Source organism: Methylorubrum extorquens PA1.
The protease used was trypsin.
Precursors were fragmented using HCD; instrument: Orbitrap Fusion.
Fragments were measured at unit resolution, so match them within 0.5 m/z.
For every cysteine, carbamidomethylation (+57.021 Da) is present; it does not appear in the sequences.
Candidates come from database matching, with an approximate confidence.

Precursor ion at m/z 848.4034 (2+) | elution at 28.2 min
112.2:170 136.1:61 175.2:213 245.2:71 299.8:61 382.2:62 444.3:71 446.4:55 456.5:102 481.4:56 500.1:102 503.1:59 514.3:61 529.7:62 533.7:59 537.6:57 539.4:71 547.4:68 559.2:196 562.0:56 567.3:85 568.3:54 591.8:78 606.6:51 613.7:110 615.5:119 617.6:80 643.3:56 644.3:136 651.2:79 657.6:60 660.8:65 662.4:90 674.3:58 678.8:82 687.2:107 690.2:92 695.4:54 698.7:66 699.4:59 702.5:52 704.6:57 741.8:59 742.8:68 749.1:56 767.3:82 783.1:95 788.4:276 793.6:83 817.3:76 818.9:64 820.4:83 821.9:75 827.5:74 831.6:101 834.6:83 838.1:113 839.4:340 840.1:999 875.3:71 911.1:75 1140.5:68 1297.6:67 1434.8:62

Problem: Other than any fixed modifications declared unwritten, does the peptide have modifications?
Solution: Negative.

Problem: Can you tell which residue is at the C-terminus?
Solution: It is arginine (R).

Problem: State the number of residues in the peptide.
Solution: 18 residues in total.

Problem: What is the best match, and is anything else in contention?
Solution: RGGAGGGGSSMFAQVNSR (very high, 99%)

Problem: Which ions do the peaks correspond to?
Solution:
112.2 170 ?
136.1 61 ?
175.2 213 y1
245.2 71 y2-NH3
299.8 61 ?
382.2 62 b5-NH3
444.3 71 ?
446.4 55 ?
456.5 102 b6
481.4 56 ?
500.1 102 ?
503.1 59 ?
514.3 61 ?
529.7 62 ?
533.7 59 ?
537.6 57 ?
539.4 71 ?
547.4 68 ?
559.2 196 ?
562.0 56 ?
567.3 85 ?
568.3 54 ?
591.8 78 ?
606.6 51 ?
613.7 110 ?
615.5 119 ?
617.6 80 ?
643.3 56 ?
644.3 136 ?
651.2 79 ?
657.6 60 ?
660.8 65 ?
662.4 90 ?
674.3 58 y6
678.8 82 ?
687.2 107 ?
690.2 92 ?
695.4 54 ?
698.7 66 ?
699.4 59 ?
702.5 52 ?
704.6 57 ?
741.8 59 y16^2
742.8 68 ?
749.1 56 ?
767.3 82 ?
783.1 95 ?
788.4 276 ?
793.6 83 ?
817.3 76 ?
818.9 64 ?
820.4 83 ?
821.9 75 ?
827.5 74 ?
831.6 101 ?
834.6 83 ?
838.1 113 ?
839.4 340 precursor-H2O^2
840.1 999 ?
875.3 71 b11
911.1 75 ?
1140.5 68 ?
1297.6 67 y13
1434.8 62 b16

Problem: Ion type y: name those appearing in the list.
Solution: y1, y6, y13 and y16.